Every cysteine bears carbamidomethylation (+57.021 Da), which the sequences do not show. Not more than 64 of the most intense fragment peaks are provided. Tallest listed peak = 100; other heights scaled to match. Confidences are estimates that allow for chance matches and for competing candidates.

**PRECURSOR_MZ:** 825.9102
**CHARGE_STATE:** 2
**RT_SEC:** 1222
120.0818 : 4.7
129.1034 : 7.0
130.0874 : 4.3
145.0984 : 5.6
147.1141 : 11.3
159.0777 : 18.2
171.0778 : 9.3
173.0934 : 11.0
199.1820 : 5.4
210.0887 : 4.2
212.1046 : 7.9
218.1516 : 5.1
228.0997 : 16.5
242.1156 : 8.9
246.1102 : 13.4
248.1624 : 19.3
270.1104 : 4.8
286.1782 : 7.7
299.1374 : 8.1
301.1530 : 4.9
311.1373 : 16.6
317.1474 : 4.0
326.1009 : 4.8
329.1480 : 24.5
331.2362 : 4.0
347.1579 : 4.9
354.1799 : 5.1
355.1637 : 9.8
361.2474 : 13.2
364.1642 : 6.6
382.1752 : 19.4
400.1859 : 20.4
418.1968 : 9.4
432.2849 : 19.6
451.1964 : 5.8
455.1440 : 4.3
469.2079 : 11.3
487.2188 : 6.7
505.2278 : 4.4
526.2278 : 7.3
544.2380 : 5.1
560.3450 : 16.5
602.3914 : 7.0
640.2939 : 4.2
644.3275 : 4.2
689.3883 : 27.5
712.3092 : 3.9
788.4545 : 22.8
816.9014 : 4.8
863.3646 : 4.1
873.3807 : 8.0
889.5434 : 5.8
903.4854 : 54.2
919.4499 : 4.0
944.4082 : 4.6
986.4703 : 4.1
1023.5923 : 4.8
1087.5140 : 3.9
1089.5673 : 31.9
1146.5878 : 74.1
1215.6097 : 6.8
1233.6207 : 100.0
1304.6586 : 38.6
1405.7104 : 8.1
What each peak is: y1-H2O (129.1034); y1-NH3 (130.0874); internal TA-CO (145.0984); y1 (147.1141); b2 (159.0777); internal TA (173.0934); b3-H2O (228.0997); b3 (246.1102); y2 (248.1624); internal ALT (286.1782); internal GSTA (317.1474); b4-H2O (329.1480); b4 (347.1579); y3 (361.2474); b5-H2O (400.1859); b5 (418.1968); y4 (432.2849); b6-H2O (487.2188); b6 (505.2278); b7-H2O (544.2380); y5 (560.3450); y6 (689.3883); y7 (788.4545); precursor-H2O++ (816.9014); b9 (863.3646); y8 (903.4854); y9 (1089.5673); y10 (1146.5878); y11-H2O (1215.6097); y11 (1233.6207); y12 (1304.6586); y13 (1405.7104)
Proposed peptide: TGSTASGWDVEQALTK
Confidence: 99%
Modified residues: none; Formula: C70H111N19O27; Calculated monoisotopic mass: 1649.7897 Da; Error: +9.8 ppm; Matched intensity: 74%; Measured neutral mass: 1649.806 Da

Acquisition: Taxonomy: Sus scrofa domesticus. Experimental condition: strain: IPEC-J2; material: cells; genotype: overexpression of Flag-BIRC6-236aa; treatment: TGEV infection; dose: 1 MOI; time: 12 h after infection. The protease here was trypsin. Mass spectrometer Orbitrap Fusion Lumos, fragmentation HCD.